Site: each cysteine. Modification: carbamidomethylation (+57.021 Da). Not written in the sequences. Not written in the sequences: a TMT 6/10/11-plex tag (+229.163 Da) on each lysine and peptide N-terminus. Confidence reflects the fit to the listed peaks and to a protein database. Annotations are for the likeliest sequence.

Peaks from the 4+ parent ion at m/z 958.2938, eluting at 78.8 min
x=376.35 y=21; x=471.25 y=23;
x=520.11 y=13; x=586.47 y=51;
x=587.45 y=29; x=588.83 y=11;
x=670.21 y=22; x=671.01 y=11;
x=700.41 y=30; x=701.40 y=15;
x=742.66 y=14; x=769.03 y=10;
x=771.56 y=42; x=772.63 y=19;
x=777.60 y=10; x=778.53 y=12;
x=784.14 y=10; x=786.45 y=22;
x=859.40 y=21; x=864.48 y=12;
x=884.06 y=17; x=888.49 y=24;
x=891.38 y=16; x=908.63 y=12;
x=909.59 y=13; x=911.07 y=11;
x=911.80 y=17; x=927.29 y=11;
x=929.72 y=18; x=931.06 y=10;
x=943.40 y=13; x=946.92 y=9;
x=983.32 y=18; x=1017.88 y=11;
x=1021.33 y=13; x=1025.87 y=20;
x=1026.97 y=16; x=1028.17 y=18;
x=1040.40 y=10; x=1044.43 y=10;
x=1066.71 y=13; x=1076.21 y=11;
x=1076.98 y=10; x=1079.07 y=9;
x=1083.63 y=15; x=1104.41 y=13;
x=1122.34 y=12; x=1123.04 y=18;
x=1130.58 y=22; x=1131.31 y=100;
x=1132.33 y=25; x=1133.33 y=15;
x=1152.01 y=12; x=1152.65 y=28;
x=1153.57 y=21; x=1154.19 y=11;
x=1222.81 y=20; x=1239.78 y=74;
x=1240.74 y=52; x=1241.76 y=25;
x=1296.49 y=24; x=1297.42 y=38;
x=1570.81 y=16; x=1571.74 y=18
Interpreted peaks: 376.35 [y_1]; 586.47 [y_3]; 700.41 [y_4]; 771.56 [y_5]; 1025.87 [y_17^2+]; 1130.58 [y_19^2+]; 1296.49 [y_22^2+]; 1152.65 [b_9]; 1239.78 [b_10]; 1570.81 [b_13]; 701.40 [y_4 isotope]; 772.63 [y_5 isotope]; 1153.57 [b_9 isotope]; 1240.74 [b_10 isotope]; 1571.74 [b_13 isotope]
Leading candidate: LQPPSGTELSPFSPIQPPAAITQVM(+15.99)LLANPLK
Match probability: 0.90
Modified residues: oxidation on M25 | Chemical formula: C170[13C]8H291N39[15N]2O49S | Theoretical neutral mass: 3829.1469 Da | Matched intensity: 35% | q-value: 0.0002 | Species: Homo sapiens | Precursor neutral mass: 3829.146 Da

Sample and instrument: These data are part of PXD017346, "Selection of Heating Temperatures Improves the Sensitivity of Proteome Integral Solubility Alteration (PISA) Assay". The origin of the sample is Homo sapiens. Sample conditions: material: cell line lysate. Proteolytic enzyme: trypsin. Data were collected with CID fragmentation on Orbitrap Fusion. Low-resolution MS/MS; allow 0.5 m/z on fragment masses.